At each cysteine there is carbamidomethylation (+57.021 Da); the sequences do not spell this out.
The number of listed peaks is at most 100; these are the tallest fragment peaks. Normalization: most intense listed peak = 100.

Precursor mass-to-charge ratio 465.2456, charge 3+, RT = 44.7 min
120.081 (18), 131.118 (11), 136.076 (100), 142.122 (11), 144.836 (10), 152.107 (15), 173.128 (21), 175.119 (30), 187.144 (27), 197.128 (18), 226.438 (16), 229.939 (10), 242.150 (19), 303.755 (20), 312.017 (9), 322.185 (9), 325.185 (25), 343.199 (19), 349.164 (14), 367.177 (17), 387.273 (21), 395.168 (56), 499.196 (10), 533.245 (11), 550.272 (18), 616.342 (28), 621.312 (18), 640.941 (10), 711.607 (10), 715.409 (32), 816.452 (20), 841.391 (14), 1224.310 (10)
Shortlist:
1. IQTIPGYANNFR: 0.99
Elemental formula: C63H96N18O18
Theoretical neutral mass: 1392.7150 Da
Intensity explained: 42%
Taxon: Drosophila melanogaster
Marked peaks: 175.119 is y1, 322.185 is y2, 550.272 is y4, 621.312 is y5, 841.391 is y7, 242.150 is b2, 343.199 is b3, 533.245 is y4-NH3, 325.185 is b3-H2O, 120.081 is imm F, 136.076 is imm Y

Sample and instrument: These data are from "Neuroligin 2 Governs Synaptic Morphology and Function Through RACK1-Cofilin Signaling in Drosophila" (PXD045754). Taxon: Drosophila melanogaster. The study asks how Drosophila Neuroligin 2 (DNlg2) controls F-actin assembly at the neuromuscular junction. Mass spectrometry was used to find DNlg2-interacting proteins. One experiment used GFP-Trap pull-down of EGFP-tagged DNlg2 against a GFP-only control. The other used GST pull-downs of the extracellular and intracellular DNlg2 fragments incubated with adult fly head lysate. Sample details: extract: affinity pull-down. The enzyme used for digestion was trypsin. MS/MS on Q Exactive, fragmentation by HCD.